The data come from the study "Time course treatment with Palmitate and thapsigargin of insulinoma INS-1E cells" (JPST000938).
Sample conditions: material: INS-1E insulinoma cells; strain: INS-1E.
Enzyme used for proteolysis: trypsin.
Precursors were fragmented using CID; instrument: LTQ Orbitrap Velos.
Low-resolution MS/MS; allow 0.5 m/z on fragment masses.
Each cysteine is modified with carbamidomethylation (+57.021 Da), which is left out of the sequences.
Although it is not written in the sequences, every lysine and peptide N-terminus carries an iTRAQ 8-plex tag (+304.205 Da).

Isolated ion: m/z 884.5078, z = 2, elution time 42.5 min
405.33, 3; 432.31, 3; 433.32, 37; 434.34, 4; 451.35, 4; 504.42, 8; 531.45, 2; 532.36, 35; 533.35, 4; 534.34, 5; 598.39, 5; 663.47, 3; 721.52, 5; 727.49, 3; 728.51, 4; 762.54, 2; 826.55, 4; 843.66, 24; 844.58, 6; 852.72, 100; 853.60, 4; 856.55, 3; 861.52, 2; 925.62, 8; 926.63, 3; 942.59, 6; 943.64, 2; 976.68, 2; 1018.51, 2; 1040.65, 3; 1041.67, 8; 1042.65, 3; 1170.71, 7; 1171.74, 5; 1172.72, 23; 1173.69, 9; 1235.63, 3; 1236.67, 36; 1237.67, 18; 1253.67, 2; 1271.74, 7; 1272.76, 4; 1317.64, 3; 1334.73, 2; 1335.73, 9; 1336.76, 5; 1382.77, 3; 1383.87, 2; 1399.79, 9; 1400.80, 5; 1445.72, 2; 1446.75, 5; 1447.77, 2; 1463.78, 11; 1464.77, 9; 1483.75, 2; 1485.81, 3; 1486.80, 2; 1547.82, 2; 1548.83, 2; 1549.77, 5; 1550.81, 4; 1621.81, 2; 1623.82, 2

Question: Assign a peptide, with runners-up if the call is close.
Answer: QVPVDVVEM[Oxidation]K
Estimated confidence: very high, 99%

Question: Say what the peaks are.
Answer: {"405.33": "a1", "433.32": "b1", "451.35": "y1", "504.42": "a2", "532.36": "b2", "533.35": "b2 isotope", "598.39": "y2", "727.49": "y3", "728.51": "b4", "843.66": "b5", "844.58": "b5 isotope", "925.62": "y5", "926.63": "y5 isotope", "942.59": "b6", "943.64": "b6 isotope", "1040.65": "y6", "1041.67": "b7", "1042.65": "b7 isotope", "1170.71": "b8", "1171.74": "b8 isotope", "1236.67": "y8", "1237.67": "y8 isotope", "1317.64": "b9", "1335.73": "y9", "1336.76": "y9 isotope"}

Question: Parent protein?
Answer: Eukaryotic translation initiation factor 3 subunit B (Eif3b, Q4G061, Rattus norvegicus), residues 536 to 545.

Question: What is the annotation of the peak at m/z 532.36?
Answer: Peak at m/z 532.36, assigned b2: the first 2 residues (QV), charge 1+.

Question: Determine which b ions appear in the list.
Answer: b1, b2, b4, b5, b6, b7, b8 and b9.

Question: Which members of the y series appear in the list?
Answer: y1, y2, y3, y5, y6, y8 and y9.